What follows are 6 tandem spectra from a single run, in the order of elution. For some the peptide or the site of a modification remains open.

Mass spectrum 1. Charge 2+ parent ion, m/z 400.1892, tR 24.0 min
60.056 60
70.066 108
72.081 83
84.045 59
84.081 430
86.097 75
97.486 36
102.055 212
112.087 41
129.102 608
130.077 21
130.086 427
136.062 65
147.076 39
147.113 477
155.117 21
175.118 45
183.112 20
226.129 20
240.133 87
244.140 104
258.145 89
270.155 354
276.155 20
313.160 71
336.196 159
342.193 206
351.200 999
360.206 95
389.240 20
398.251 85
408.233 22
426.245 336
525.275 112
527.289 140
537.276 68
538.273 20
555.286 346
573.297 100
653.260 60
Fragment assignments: none made
Best hit: no peptide assigned

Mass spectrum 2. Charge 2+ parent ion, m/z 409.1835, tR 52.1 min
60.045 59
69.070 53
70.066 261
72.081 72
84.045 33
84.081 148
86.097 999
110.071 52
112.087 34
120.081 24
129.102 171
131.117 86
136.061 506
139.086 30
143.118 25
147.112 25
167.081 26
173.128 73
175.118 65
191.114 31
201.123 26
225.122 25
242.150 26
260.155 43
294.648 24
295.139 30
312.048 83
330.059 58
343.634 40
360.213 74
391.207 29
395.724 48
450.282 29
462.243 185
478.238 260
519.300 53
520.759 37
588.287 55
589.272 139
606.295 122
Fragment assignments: none made
Best hit: none found

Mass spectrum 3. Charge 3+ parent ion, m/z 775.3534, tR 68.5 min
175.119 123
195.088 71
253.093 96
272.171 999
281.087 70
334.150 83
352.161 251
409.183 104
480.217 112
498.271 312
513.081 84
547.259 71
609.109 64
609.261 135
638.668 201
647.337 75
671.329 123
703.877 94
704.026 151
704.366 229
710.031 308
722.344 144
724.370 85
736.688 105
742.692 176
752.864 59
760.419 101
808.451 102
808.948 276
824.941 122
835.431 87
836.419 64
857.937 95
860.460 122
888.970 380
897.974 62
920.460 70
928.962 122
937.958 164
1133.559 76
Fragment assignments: 175.119 (y(1) +R), 272.171 (y(2) +P), 547.259 (y(10) 2+), 352.161 (b(3) +VDH), 409.183 (b(4) +G), 480.217 (b(5) +A), 609.261 (b(6) +E), 722.344 (b(7) +I), 835.431 (b(8) +I), 498.271 (y(10)-H3PO4 2+), 752.864 (y(14)-H3PO4 2+), 937.958 (y(18)-H3PO4 2+), 334.150 (b(3)-H2O), 1133.559 (b(11)-H3PO4), 742.692 (p-H3PO4 3+), 195.088 (internal-HG), 253.093 (internal-DH)
Best hit: VDHGAEIITQS(ph)PGRSSVAS(ph)PR (prob. 70%) / VDHGAEIIT(ph)QSPGRSSVAS(ph)PR (prob. 5%) / VDHGAEIITQS(ph)PGRS(ph)SVASPR (prob. 5%) / VDHGAEIITQS(ph)PGRSS(ph)VASPR (prob. 5%)
Too few site-determining ions to place the modification firmly.

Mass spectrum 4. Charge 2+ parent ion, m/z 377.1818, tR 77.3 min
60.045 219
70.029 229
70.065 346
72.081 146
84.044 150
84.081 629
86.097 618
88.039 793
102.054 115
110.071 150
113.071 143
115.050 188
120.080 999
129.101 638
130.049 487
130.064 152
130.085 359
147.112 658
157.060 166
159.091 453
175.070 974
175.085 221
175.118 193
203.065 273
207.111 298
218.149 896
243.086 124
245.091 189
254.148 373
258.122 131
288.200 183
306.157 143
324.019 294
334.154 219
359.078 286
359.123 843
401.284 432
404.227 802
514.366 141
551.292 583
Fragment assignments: none made
Best hit: no peptide assigned

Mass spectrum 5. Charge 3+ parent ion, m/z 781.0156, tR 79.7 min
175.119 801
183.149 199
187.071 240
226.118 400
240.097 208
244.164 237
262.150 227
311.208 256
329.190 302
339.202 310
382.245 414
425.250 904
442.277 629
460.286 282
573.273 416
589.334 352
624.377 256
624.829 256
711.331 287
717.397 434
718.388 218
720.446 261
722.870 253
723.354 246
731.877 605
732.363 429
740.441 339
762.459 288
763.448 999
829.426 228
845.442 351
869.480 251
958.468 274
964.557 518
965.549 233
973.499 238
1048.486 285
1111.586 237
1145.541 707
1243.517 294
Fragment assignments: none made
Best hit: not identified

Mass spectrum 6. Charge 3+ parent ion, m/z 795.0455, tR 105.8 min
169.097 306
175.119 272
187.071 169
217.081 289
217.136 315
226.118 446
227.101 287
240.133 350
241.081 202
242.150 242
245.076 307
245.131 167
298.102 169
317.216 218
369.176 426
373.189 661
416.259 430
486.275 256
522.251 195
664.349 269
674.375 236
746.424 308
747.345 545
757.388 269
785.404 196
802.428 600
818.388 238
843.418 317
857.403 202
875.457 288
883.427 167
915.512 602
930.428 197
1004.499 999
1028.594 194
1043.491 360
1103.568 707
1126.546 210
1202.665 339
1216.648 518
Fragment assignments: none made
Best hit: unassigned

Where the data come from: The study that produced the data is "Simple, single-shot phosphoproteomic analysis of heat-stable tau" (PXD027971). The study's record names Macaca mulatta and Rattus norvegicus. Experimental condition: material: dorsolateral prefrontal cortex; time: 25.3 years of age; age group: aged; extract: heat-stable fraction, TiO2 phosphopeptide enrichment. The peptides come from proteins digested with trypsin. The peptides were measured on Q Exactive.